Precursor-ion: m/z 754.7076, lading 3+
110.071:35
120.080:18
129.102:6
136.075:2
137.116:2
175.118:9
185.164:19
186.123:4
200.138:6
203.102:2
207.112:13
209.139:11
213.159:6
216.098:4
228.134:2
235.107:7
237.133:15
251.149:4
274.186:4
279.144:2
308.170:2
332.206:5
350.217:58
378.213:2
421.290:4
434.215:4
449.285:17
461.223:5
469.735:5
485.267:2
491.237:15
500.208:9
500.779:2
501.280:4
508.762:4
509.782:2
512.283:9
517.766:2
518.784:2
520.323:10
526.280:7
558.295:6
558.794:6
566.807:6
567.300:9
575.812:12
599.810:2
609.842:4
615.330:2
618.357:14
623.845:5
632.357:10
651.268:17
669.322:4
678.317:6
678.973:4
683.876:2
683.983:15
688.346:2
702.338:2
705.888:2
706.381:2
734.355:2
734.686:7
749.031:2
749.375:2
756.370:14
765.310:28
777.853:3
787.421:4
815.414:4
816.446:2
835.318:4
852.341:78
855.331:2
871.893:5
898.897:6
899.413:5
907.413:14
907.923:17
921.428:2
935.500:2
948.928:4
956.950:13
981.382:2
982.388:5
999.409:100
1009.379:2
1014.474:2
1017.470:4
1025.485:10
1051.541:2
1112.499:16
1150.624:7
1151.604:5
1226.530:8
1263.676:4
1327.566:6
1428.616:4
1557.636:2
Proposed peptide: VIHVAGKETTNIFSNC[Carbamidomethyl]GC[Carbamidomethyl]VR
How sure: high
Bond coverage: 14 of 19 | Species: Homo sapiens | Precursor neutral mass: 2261.101 Da | Order not fixed by the main ion series: V1-I2, G6-T10
Ion assignments:
y1	175.118
y2	274.186
y3	434.215
y4	491.237
y5	651.268
y6	765.310
y7	852.341
y8	999.409
y8++	500.208
y9	1112.499
y10	1226.530
y15++	871.893
y16++	907.413
y17++	956.950
y18++	1025.485
y18+++	683.983
b2	213.159
b3	350.217
b4	449.285
b5	520.323
b11	1150.624
b11++	575.812
b12++	632.357
b13++	705.888
y7-NH3	835.318
y8-NH3	982.388
y16-NH3++	898.897
b3-H2O	332.206
b10-H2O++	509.782
b11-H2O++	566.807
b11-NH3++	567.300
b12-NH3++	623.845
a2	185.164
a4	421.290
precursor-NH3+++	749.031
int. GK	186.123
int. NI-CO	200.138
int. TT	203.102
int. FS-CO	207.112
int. HV-CO	209.139
int. TN	216.098
int. NI	228.134
int. FS	235.107
int. HV	237.133
int. IH	251.149
int. HVA	308.170
H immonium	110.071
F immonium	120.080
y16++ isotope	907.923

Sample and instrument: Sample species: Homo sapiens. Protease: trypsin. The method of fragmentation was HCD.